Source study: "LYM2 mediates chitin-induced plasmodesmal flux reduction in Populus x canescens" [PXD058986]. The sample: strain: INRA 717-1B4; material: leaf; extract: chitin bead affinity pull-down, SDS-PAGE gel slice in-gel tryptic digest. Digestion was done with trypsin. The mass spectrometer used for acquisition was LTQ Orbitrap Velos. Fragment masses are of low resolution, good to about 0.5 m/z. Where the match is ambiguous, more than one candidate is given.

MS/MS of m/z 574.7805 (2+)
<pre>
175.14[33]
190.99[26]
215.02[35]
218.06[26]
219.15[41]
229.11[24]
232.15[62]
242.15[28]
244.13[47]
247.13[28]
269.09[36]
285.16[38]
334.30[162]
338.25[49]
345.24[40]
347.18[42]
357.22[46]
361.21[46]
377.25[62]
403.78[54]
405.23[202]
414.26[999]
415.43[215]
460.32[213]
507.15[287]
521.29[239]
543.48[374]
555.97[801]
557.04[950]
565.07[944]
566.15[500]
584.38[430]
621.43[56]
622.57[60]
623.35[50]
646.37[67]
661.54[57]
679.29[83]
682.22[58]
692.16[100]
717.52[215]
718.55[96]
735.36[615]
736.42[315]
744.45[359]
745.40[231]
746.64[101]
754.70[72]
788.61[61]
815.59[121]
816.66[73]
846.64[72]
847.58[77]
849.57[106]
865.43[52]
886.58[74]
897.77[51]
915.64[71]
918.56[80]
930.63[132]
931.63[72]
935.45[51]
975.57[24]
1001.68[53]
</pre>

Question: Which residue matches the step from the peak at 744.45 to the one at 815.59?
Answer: A gap of 71.14 fits alanine (A), residue mass 71.04.

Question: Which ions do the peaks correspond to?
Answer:
- 175.14: y1 +R
- 414.26: y4 +PAA
- 584.38: y6 +GI
- 744.45: y7 +C[+57.0215]
- 815.59: y8 +A
- 930.63: y9 +D
- 1001.68: y10 +A
- 219.15: b2 +FA
- 334.30: b3 +D
- 405.23: b4 +A
- 735.36: b7 +C[+57.0215]GI
- 229.11: y2-NH3
- 377.25: a4
- 415.43: y4 M+1
- 736.42: b7 M+1
- 816.66: y8 M+1
- 931.63: y9 M+1

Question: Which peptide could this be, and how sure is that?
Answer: FADAC[+57.0215]GIPAAR
Confidence: confident, 99%